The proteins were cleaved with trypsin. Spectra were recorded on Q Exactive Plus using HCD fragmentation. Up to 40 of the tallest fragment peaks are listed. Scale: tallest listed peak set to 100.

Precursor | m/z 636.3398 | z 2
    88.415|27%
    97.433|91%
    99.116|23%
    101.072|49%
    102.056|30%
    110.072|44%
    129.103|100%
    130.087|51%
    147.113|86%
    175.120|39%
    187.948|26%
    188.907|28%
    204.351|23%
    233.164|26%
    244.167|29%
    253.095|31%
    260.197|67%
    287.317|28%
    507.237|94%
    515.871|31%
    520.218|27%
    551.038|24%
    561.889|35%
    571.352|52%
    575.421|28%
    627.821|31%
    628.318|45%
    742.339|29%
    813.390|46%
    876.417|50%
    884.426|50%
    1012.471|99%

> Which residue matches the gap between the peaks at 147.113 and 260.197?
The residue matching the gap of 113.084 is leucine or isoleucine (L/I), residue mass 113.084.

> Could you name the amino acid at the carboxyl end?
The residue is lysine (K).

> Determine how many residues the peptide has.
It has 11 residues.

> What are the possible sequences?
#1 RQQEEAAAQLK 99%

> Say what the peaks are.
- 101.072: Q immonium
- 102.056: E immonium
- 129.103: y1-H2O
- 130.087: y1-NH3
- 147.113: y1
- 260.197: y2
- 627.821: precursor-NH3^2+
- 628.318: precursor-NH3^2+ isotope
- 742.339: b6
- 813.390: b7
- 884.426: b8
- 1012.471: b9

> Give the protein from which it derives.
Regulator of nonsense transcripts 2 (Upf2, A2AT37), residues 111 to 121.

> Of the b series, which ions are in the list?
b6, b7, b8 and b9.

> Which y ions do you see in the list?
y1 and y2.